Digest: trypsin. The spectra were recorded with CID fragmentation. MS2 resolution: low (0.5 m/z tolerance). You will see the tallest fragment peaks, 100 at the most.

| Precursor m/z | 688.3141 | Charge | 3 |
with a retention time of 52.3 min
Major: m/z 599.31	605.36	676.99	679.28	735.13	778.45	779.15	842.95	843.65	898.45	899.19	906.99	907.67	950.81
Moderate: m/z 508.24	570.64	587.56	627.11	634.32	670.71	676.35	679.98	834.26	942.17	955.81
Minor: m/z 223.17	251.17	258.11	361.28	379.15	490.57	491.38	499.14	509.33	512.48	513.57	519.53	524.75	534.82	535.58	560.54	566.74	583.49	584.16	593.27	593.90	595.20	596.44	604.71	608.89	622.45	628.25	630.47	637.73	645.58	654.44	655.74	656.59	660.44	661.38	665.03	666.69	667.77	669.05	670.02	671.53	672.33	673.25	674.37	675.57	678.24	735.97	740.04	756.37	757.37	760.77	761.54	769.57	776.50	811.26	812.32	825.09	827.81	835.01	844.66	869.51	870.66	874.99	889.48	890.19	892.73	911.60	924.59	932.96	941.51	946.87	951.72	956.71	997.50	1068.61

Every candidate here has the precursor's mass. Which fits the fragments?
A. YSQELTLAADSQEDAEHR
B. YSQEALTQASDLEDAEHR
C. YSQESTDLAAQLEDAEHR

C - YSQESTDLAAQLEDAEHR. Matching the b and y ions to the spectrum gives 12 for A, 11 for B and 20 for C.

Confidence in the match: 99%
Annotated peaks:
842.95  y15^2
778.45  y14^2
605.36  y16^3
950.81  y17^2
906.99  y16^2
735.13  y13^2
679.28  b6-NH3
834.26  y15-H2O^2 or y15-NH3^2
627.11  y11^2 or y5
570.64  y10^2
508.24  b4
634.32  y17^3
534.82  y9^2
941.51  y17-H2O^2
756.37  y6
251.17  b2
869.51  y7
379.15  b3
757.37  y6 M+1
997.50  y8
595.20  b5
509.33  b4 M+1
870.66  y7 M+1
1068.61  y9
811.26  b7